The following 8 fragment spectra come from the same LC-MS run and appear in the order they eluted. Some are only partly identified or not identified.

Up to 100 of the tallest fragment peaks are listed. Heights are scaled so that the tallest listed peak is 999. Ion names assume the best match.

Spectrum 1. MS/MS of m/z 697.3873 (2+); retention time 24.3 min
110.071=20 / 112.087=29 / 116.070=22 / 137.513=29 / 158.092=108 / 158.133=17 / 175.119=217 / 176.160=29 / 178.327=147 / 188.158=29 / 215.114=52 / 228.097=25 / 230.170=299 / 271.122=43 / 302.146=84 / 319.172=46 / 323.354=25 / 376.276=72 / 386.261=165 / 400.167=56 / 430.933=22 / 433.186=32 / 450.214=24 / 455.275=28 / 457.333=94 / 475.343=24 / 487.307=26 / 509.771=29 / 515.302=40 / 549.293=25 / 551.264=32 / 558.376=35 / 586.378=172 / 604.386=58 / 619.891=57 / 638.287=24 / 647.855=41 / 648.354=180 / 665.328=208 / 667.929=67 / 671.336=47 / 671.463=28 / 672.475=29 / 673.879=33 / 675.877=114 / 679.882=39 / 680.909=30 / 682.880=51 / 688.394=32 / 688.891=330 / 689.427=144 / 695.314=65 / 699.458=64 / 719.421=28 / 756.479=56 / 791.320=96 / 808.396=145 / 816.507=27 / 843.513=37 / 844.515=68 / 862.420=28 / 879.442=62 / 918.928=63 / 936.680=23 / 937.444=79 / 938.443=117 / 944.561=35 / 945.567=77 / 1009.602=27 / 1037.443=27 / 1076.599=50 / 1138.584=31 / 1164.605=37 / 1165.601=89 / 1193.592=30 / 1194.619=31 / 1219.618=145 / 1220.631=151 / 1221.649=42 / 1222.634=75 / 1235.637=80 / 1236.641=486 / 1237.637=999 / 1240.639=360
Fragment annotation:
y1 +R: 175.119
y3 +SG: 319.172
y4 +M: 450.214
y5 +T: 551.264
y6 +S: 638.287
y7 +G: 695.314
y8 +I: 808.396
y9 +E: 937.444
y10++ +K[+229.1629]: 647.855
b2 +VK[+229.1629]: 457.333
b3 +E: 586.378
b4 +I: 699.458
b5 +G: 756.479
b6 +S: 843.513
b7 +T: 944.561
y1-NH3: 158.092
y2-NH3: 215.114
y3-NH3: 302.146
y4-NH3: 433.186
a3: 558.376
a4: 671.463
immonium R-NH3: 112.087
intact tag: 230.170
Peptide: VK[+229.1629]EIGSTMSGR
Match confidence: almost certain, 99%
Next best: none close
Elemental formula: C55[13C]4H105N16[15N]O19S
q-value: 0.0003
Organism: Homo sapiens
Order not fixed by the main ion series: S9-G10

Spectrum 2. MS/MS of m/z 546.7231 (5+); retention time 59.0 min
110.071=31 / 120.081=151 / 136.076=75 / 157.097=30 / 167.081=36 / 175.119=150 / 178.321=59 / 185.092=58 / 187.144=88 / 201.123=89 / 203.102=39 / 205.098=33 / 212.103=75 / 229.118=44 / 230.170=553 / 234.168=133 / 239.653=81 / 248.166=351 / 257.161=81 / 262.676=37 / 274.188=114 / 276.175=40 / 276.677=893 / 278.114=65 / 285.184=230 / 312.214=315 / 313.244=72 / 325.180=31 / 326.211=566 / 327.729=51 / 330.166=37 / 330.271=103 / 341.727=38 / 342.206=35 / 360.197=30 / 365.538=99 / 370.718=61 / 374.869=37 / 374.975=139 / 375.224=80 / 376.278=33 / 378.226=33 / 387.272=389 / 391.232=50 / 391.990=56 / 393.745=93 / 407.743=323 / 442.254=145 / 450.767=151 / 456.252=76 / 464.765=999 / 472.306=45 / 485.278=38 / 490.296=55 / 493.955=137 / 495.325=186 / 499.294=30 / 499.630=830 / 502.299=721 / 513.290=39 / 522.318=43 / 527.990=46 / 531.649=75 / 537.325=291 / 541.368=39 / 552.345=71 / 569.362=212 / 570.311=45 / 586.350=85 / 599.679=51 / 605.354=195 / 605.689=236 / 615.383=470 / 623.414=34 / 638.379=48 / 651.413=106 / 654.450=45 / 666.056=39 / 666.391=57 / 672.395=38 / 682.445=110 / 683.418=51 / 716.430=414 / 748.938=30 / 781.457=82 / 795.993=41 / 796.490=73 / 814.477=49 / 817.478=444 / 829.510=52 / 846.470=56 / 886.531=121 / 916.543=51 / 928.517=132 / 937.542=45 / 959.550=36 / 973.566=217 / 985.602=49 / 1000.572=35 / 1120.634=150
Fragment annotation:
y1 +R: 175.119
y2 +V: 274.188
y3 +I: 387.272
y4 +D: 502.299
y5 +L: 615.383
y6 +T: 716.430
y7 +T: 817.478
y8 +V: 916.543
y9 +G: 973.566
y10 +F: 1120.634
y12++ +K[+229.1629]I: 795.993
b2 +K[+229.1629]H: 495.325
b2++: 248.166
b3 +G: 552.345
b3++: 276.677
b4 +V: 651.413
b4++: 326.211
b5 +Y: 814.477
b5++: 407.743
b6 +N: 928.517
b6++: 464.765
b7++ +P: 513.290
b8++ +N: 570.311
b9++ +K[+229.1629]: 748.938
b9+++: 499.630
b10+++ +I: 537.325
b11+++ +F: 586.350
b12+++ +G: 605.354
b13+++ +V: 638.379
y2-NH3: 257.161
b2-NH3++: 239.653
b6-NH3++: 456.252
a1: 330.271
int. GV: 157.097
int. TT-H2O: 185.092
int. VT: 201.123
int. TT: 203.102
int. FG: 205.098
int. NP: 212.103
int. LD: 229.118
int. YN: 278.114
int. TLD: 330.166
int. LDI: 342.206
int. NK[+229.1629]: 472.306
int. PNK[+229.1629]: 569.362
int. PNK[+229.1629]I: 682.445
int. PNK[+229.1629]IF: 829.510
int. PNK[+229.1629]IFG: 886.531
immonium H: 110.071
immonium F: 120.081
immonium Y: 136.076
intact tag: 230.170
b12+++ 13C: 605.689
y12++ 13C: 796.490
Peptide: K[+229.1629]HGVYNPNK[+229.1629]IFGVTTLDIVR
Match confidence: about even, 60%
Next best: [+229.1629]-KHGVYNPNK[+229.1629]IFGVTTLDIVR (less likely, 35%)
Organism: Homo sapiens

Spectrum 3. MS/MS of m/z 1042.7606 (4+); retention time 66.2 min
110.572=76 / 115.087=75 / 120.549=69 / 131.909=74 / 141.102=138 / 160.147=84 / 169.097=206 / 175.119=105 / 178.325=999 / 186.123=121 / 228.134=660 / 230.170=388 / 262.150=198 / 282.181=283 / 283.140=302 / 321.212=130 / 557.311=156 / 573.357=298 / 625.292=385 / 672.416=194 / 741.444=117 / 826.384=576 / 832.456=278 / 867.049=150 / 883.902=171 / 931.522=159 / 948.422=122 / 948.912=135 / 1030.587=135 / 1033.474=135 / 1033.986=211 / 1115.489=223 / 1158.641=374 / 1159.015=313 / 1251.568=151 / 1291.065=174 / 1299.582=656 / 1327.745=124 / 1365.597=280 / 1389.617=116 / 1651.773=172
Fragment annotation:
y1 +R: 175.119
y2 +S: 262.150
y5 +FSE: 625.292
y12: 1651.773
y12++: 826.384
y13++ +D: 883.902
y14++ +E: 948.422
y16++ +GL: 1033.474
y21++: 1299.582
b2 +LN: 228.134
b7: 1030.587
b8 +Q: 1158.641
y21-NH3++: 1291.065
int. PAI: 282.181
int. PGQ: 283.140
int. SK[+229.1629]Q: 573.357
intact tag: 230.170
Peptide: LNVC[+57.0215]VSK[+229.1629]QPAIMPGQSYGLEDGSC[+57.0215]SYK[+229.1629]DFSESR
Match confidence: highly likely, 90%
Next best: none close
Elemental formula: C173[13C]8H285N45[15N]2O59S3
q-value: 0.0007
Organism: Homo sapiens
Order not fixed by the main ion series: L1-N2, V3-K7, P9-M12, P13-Y17, G18-L19, G22-D28, F29-E31

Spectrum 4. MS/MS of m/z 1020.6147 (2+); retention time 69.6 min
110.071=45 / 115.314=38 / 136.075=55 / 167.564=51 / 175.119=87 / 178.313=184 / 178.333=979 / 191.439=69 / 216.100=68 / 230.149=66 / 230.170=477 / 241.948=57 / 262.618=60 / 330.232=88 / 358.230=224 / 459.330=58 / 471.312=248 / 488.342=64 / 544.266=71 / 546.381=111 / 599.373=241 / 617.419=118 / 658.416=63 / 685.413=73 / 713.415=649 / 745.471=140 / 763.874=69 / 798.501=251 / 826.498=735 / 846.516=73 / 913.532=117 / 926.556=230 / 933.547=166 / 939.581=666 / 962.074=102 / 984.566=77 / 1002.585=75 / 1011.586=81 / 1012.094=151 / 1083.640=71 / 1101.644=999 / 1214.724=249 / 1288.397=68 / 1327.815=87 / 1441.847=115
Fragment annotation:
y3 +K[+229.1629]AV: 546.381
y4 +A: 617.419
y6 +GA: 745.471
y7 +T: 846.516
y10 +PAS: 1101.644
y11 +I: 1214.724
y12 +I: 1327.815
y13 +N: 1441.847
b2 +[+229.1629]-GA: 358.230
b3 +L: 471.312
b4 +Q: 599.373
b5 +N: 713.415
b6 +I: 826.498
b7 +I: 939.581
b15++: 926.556
b16++ +A: 962.074
y10-H2O: 1083.640
a2: 330.232
a6: 798.501
precursor-NH3++: 1012.094
intact tag: 230.170
Peptide: [+229.1629]-GALQNIIPASTGAAK[+229.1629]AV
Match confidence: almost certain, 99%
Next best: none close
Elemental formula: C85[13C]8H160N22[15N]2O26
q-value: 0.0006
Organism: Homo sapiens
Order not fixed by the main ion series: G1-A2, P8-S10, G12-A13

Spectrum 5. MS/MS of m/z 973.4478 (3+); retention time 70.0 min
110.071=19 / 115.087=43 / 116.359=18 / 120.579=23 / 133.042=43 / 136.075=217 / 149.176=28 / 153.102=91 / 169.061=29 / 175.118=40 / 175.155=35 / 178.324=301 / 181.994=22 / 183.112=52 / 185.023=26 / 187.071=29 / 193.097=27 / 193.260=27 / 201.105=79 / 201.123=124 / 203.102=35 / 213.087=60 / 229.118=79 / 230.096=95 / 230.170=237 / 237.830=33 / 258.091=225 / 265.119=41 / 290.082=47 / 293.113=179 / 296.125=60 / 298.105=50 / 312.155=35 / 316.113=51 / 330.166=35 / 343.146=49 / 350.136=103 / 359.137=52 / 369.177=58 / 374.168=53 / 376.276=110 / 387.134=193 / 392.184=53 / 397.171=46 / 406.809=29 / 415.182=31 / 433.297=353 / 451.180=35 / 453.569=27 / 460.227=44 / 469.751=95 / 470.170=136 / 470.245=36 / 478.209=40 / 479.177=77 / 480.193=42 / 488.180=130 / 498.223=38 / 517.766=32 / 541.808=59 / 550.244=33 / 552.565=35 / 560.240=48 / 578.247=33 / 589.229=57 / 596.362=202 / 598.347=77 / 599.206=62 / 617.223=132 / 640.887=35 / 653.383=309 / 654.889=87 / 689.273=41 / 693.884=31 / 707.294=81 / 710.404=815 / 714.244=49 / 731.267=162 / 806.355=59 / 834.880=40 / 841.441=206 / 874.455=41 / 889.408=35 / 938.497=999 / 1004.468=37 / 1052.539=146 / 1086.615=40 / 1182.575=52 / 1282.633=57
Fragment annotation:
y1 +K[+229.1629]: 376.276
y2 +G: 433.297
y3 +Y: 596.362
y4 +G: 653.383
y5 +G: 710.404
y6 +M: 841.441
y7 +P: 938.497
y7++: 469.751
y8 +N: 1052.539
y10 +TE: 1282.633
y13++ +PC[+57.0215]E: 834.880
b2 +EV: 229.118
b3 +Y: 392.184
b5 +EG: 578.247
b6 +E: 707.294
b7 +V: 806.355
b3-H2O: 374.168
b5-H2O: 560.240
b6-H2O: 689.273
a2: 201.123
int. EG-H2O: 169.061
int. EG: 187.071
int. PC[+57.0215]-CO: 230.096
int. PC[+57.0215]: 258.091
int. YE-CO: 265.119
int. C[+57.0215]E: 290.082
int. YE: 293.113
int. EGE-H2O: 298.105
int. EVT-H2O: 312.155
int. EGE: 316.113
int. EVT: 330.166
int. NPM: 343.146
int. YEG: 350.136
int. TPC[+57.0215]: 359.137
int. PC[+57.0215]E: 387.134
int. EGEV: 415.182
int. YEGE: 479.177
int. TPC[+57.0215]E: 488.180
int. PC[+57.0215]ETE: 617.223
int. PC[+57.0215]ETEN: 731.267
immonium C(cam): 133.042
immonium Y: 136.075
intact tag: 230.170
Peptide: EVYEGEVTELTPC[+57.0215]ETENPMGGYGK[+229.1629]
Match confidence: almost certain, 99%
Next best: none close
Elemental formula: C122[13C]4H193N28[15N]O46S2
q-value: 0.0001
Organism: Homo sapiens
Order not fixed by the main ion series: E1-V2, E4-G5, T8-T11, P12-E14, T15-E16

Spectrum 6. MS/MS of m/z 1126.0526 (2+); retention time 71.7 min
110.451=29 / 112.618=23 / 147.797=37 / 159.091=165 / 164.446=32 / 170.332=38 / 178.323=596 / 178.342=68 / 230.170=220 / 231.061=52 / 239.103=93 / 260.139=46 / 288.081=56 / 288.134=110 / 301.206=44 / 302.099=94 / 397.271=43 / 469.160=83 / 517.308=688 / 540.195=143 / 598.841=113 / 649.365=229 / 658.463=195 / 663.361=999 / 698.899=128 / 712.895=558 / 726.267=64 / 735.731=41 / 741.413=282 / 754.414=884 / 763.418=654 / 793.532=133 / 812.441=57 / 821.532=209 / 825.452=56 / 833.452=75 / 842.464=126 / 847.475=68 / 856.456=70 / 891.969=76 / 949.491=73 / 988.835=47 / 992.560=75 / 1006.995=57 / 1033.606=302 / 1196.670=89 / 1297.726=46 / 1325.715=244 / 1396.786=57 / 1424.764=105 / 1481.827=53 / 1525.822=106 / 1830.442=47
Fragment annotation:
y2 +GY: 239.103
y4 +N[+0.9840]D: 469.160
y5 +A: 540.195
y6 +W: 726.267
b1 +[+229.1629]-A: 301.206
b2 +K[+229.1629]: 658.463
b3 +Y: 821.532
b5 +PD: 1033.606
b6 +Y: 1196.670
b7 +E: 1325.715
b7++: 663.361
b8 +V: 1424.764
b8++: 712.895
b9 +T: 1525.822
b9++: 763.418
b10++ +W: 856.456
b11++ +A: 891.969
b12++ +N[+0.9840]: 949.491
b13++ +D: 1006.995
b9-H2O++: 754.414
a3: 793.532
a7: 1297.726
a8: 1396.786
int. N[+0.9840]D: 231.061
int. TW-CO: 260.139
int. N[+0.9840]DG: 288.081
int. TW: 288.134
int. AN[+0.9840]D: 302.099
immonium W: 159.091
intact tag: 230.170
Peptide: [+229.1629]-AK[+229.1629]YPDYEVTWAN[+0.9840]DGY
Match confidence: almost certain, 99%
Next best: none close
Elemental formula: C99[13C]8H149N19[15N]2O32
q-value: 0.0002
Organism: Homo sapiens
Order not fixed by the main ion series: P4-D5, G14-Y15

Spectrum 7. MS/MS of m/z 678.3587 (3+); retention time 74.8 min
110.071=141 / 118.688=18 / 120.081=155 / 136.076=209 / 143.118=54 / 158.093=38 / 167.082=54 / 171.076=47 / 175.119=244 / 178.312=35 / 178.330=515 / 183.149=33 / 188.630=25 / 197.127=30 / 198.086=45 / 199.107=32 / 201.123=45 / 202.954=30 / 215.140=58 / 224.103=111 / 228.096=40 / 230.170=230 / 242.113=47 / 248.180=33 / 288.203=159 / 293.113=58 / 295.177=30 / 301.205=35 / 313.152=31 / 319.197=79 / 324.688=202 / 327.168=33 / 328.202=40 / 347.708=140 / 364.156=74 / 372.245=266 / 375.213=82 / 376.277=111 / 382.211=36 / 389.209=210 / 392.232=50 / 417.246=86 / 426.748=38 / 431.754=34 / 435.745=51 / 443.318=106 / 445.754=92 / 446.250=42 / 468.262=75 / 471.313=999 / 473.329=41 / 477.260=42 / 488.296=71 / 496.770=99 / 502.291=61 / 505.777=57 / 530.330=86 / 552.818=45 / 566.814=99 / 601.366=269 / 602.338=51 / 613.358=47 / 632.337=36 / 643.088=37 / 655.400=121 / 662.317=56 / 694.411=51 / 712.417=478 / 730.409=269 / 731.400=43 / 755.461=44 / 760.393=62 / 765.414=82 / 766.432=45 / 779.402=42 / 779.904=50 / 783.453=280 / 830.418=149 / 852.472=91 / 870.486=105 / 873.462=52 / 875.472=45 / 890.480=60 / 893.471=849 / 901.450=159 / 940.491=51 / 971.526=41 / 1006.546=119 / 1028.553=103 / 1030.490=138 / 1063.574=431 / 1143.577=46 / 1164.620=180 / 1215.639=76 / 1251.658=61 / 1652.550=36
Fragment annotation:
y1 +R: 175.119
y5++: 295.177
y8 +SD[-18.0106]G: 830.418
y9 +A: 901.450
y10 +E: 1030.490
y11 +L: 1143.577
b3++ +[+229.1629]-RFD: 324.688
b4++ +E: 389.209
b5 +I: 890.480
b5++: 445.754
b6++ +L: 502.291
b7++ +E: 566.814
b8++ +A: 602.338
b12++: 779.402
y1-NH3: 158.093
y3-NH3: 328.202
b4-NH3: 760.393
b5-NH3: 873.462
immonium F: 120.081
intact tag: 230.170
b12++ 13C: 779.904
Peptide: [+229.1629]-RFDEILEASD[-18.0106]GIMVAR
Match confidence: about even, 60%
Next best: [+229.1629]-RFDEILEAS[-18.0106]DGIMVAR (less likely, 30%)
Organism: Homo sapiens

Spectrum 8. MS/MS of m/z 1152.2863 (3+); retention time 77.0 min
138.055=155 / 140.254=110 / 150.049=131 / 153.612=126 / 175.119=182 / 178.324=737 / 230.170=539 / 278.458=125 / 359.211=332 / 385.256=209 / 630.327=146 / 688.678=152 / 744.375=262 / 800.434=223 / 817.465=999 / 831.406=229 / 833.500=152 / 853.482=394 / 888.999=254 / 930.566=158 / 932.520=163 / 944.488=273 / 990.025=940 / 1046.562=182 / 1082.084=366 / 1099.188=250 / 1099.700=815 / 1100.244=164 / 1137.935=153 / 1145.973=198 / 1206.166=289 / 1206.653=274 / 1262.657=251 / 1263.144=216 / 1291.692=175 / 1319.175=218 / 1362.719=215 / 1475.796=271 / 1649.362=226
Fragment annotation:
y1 +R: 175.119
y3 +PI: 385.256
y7: 817.465
y8 +L: 930.566
y11 +MTE: 1291.692
y12 +A: 1362.719
y13 +I: 1475.796
y20++: 1206.166
b1 +[+229.1629]-E: 359.211
b4 +AAE: 630.327
b5 +N: 744.375
b6 +S: 831.406
b7 +L: 944.488
b12++: 853.482
b13++ +A: 888.999
b14++ +S: 932.520
b15++ +D: 990.025
b16++ +I: 1046.562
b17++ +A: 1082.084
b20++ +MTE: 1262.657
b21++ +L: 1319.175
y7-NH3: 800.434
precursor-H2O+++: 1145.973
intact tag: 230.170
Peptide: [+229.1629]-EAAENSLVAYK[+229.1629]AASDIAMTELPPTHPIR isolated at M+1
Match confidence: almost certain, 99%
Next best: none close
Elemental formula: C147[13C]8H251N37[15N]2O47S
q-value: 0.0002
Organism: Homo sapiens
Order not fixed by the main ion series: A2-E4, A9-A12, M18-E20, P22-H25, P26-I27

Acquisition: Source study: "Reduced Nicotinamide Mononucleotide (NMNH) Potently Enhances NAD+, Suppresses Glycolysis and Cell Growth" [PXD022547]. Sampled organism(s): Homo sapiens. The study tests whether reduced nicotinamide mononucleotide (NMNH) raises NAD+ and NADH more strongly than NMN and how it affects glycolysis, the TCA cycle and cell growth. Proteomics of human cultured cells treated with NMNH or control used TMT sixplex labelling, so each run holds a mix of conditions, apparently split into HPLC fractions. Sample details: material: cultured cells. Proteins were subjected to digestion with trypsin. For these measurements the instrument was Orbitrap Fusion Lumos and fragmentation was done by HCD.